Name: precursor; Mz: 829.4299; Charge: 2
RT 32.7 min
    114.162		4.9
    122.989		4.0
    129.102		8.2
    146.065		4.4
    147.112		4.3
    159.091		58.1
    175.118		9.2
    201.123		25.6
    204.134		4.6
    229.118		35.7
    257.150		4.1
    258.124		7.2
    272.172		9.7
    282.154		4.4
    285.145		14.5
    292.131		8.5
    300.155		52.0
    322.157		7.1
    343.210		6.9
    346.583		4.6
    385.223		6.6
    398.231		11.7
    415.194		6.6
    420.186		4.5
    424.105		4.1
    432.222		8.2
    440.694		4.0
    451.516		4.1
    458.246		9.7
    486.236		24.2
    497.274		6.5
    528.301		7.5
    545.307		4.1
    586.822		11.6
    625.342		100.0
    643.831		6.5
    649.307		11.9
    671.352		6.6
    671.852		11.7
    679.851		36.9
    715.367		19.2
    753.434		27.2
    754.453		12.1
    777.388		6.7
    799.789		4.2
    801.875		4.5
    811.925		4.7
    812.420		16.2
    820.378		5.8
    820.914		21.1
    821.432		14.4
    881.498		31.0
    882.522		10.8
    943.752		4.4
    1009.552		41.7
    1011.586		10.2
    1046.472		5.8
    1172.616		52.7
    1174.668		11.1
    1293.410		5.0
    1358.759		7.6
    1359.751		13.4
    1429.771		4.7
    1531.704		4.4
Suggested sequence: N[+0.9840]LAWYQQKPGQAPR
Conf.: highly likely
Error: +4.8 ppm | Matched intensity: 65% | Backbone bonds with an ion: 10 of 13 | Observed mass: 1656.845 Da | Stretches of unproven order: N1-L2, P9-Q11
Fragment ions: 159.091 W immonium; 175.118 y1; 201.123 a2; 229.118 b2; 258.124 internal AW; 272.172 y2; 292.131 internal YQ; 300.155 b3; 343.210 y3; 420.186 internal YQQ; 486.236 b4; 625.342 y6; 649.307 b5; 679.851 y11 2+; 715.367 y12 2+; 753.434 y7; 820.914 precursor-NH3 2+; 881.498 y8; 1009.552 y9; 1172.616 y10

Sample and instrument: The specimen is from Homo sapiens. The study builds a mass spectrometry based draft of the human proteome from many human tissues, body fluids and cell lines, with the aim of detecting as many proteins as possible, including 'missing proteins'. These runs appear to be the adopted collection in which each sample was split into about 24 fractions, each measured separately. The method of fragmentation was HCD.